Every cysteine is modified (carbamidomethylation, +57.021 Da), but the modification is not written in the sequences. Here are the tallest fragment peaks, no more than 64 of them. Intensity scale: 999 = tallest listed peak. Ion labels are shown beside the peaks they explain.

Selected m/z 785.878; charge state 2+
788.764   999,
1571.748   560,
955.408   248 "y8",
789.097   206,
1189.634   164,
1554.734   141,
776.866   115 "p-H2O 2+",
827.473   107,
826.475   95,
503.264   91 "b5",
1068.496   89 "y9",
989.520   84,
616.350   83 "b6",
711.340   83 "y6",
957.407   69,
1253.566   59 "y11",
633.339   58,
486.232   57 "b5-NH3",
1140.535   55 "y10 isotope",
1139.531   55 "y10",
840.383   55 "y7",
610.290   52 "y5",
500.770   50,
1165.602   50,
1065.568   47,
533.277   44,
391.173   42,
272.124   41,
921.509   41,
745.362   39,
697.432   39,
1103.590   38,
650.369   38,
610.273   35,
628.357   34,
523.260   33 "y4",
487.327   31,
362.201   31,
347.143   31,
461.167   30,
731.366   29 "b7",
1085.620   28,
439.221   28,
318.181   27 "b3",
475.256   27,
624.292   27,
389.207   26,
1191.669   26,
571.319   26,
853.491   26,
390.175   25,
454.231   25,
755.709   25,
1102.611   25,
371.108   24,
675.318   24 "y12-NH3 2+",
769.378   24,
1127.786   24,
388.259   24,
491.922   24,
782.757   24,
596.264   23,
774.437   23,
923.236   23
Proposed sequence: FGINALDETSGYQR - very high
Calculated mass: 1569.7423 Da
Intensity explained: 24%
Protein's organism: Flavobacterium johnsoniae
Observed mass: 1569.741 Da
Cleavage: one end was not made by the enzyme
Stretches of unproven order: F1-I3, G11-R14

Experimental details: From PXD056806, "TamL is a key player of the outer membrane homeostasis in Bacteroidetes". This sample is of Flavobacterium johnsoniae origin. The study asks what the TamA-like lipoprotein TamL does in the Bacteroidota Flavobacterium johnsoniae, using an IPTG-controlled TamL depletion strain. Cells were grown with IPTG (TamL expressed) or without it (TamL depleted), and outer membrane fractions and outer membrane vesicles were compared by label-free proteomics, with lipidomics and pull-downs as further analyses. Proteins were cut into peptides with trypsin. What were the spectra measured on? timsTOF Pro.